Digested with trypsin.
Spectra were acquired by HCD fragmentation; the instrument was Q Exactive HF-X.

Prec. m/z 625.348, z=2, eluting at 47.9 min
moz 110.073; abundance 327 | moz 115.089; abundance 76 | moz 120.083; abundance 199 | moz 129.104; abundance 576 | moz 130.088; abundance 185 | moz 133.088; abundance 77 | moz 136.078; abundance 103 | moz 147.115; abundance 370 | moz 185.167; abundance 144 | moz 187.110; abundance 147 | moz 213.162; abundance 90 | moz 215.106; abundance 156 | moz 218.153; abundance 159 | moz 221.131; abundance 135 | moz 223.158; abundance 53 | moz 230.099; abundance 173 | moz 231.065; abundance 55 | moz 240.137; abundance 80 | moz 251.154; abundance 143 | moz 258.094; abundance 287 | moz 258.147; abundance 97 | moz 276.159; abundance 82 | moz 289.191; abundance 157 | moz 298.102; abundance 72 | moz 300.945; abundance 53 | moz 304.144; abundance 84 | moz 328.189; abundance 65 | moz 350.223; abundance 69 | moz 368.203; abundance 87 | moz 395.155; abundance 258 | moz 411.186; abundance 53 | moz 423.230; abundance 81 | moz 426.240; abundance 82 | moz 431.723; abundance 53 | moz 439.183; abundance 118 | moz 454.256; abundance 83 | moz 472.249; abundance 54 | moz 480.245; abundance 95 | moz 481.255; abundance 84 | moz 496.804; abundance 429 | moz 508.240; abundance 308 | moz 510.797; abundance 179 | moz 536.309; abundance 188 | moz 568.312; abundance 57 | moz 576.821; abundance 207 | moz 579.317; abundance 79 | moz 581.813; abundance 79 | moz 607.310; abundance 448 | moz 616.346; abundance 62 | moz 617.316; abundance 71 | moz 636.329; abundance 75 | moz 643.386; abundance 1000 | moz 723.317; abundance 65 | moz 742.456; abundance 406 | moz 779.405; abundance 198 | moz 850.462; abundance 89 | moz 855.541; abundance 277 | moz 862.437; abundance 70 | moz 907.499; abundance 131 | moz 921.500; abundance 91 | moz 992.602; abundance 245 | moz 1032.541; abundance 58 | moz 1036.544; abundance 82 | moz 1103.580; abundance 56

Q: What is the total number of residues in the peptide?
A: 12 residues.

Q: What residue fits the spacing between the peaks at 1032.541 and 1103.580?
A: A difference of 71.039 is observed; it matches alanine (A), residue mass 71.037.

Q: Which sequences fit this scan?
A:
1) PC[Carbamidomethyl]HLVPGTVAAK: 99%

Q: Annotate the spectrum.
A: 110.073 is immonium H | 129.104 is y1-H2O | 130.088 is y1-NH3 | 147.115 is y1 | 185.167 is internal LV-CO | 213.162 is internal LV | 218.153 is y2 | 223.158 is internal HL-CO | 230.099 is a2 | 240.137 is internal GTV-H2O | 251.154 is internal HL | 258.094 is b2 | 258.147 is internal GTV | 289.191 is y3 | 298.102 is internal C[Carbamidomethyl]H | 350.223 is internal HLV | 395.155 is b3 | 411.186 is internal C[Carbamidomethyl]HL | 426.240 is internal PGTVA | 431.723 is b8^2 | 472.249 is b9-H2O^2 | 480.245 is a4 | 481.255 is b9^2 | 496.804 is y10^2 | 508.240 is b4 | 568.312 is y11-NH3^2 | 576.821 is y11^2 | 579.317 is a5 | 607.310 is b5 | 616.346 is prec-H2O^2 | 643.386 is y7 | 742.456 is y8 | 855.541 is y9 | 862.437 is b8 | 992.602 is y10 | 1032.541 is b10 | 1103.580 is b11

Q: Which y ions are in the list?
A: y1, y2, y3, y7, y8, y9, y10 and y11.

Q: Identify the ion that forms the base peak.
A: The identity of the m/z 643.386 peak is y7: the last 7 residues (PGTVAAK), charge 1+.

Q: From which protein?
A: CTP synthase (pyrG, A0AAW8REQ4, Carnobacterium divergens), residues 437 to 448.

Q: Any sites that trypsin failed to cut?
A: Missed sites: 0.